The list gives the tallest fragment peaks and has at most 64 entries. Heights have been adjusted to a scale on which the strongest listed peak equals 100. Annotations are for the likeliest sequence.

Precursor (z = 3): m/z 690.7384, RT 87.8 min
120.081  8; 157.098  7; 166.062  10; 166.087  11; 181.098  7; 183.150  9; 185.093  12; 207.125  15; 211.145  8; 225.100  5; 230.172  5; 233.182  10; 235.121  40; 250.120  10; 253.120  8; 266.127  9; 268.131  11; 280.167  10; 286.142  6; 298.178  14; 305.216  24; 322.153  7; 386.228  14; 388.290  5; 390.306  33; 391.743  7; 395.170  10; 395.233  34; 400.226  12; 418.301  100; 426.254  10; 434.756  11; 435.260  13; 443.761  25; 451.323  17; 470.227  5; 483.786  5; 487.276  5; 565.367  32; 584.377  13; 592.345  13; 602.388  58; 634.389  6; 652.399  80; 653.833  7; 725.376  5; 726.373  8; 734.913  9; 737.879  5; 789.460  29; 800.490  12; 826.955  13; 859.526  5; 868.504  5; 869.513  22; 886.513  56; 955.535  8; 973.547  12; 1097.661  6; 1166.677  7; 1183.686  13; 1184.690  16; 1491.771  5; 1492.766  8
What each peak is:
451.323 → y1 +K(+304.21)
565.367 → y2 +N
652.399 → y3 +S
789.460 → y4 +H
395.233 → y4++
886.513 → y5 +P
443.761 → y5++
973.547 → y6 +S
487.276 → y6++
1183.686 → y8 +PL
592.345 → y8++
734.913 → y11++ +PTS
826.955 → y13++ +PS
418.301 → b1 +(+304.21)-L
602.388 → b3 +PS
800.490 → b5 +PT
1097.661 → b8 +SPL
1184.690 → b9 +S
634.389 → y3-H2O
386.228 → y4-H2O++
868.504 → y5-H2O
434.756 → y5-H2O++
955.535 → y6-H2O
584.377 → b3-H2O
869.513 → b6-H2O
1166.677 → b9-H2O
390.306 → a1
157.098 → int PS-CO
183.150 → int PL-CO
185.093 → int PS
207.125 → int PH-CO
211.145 → int PL
225.100 → int HS
235.121 → int PH
268.131 → int SPT-H2O
280.167 → int SPL-H2O
286.142 → int SPT
298.178 → int SPL
322.153 → int SPH
470.227 → int PSPTS
305.216 → tag ion
Sequences that fit:
1. (+304.21)-LPSPTSPLSPHSNK(+304.21): almost certain, 99%
Molecular formula: C80[13C]14H154N20[15N]4O27 | Monoisotopic mass: 2069.1766 Da | Matched intensity: 82% | Order not fixed by the main ion series: P2-S3, P4-T5, P7-L8

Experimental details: The sample was obtained from Mus musculus. Experimental condition: run type: fraction series; material: hippocampus; fraction: 11. For digestion, trypsin was used. Fragmentation: HCD; instrument: Orbitrap Exploris 480.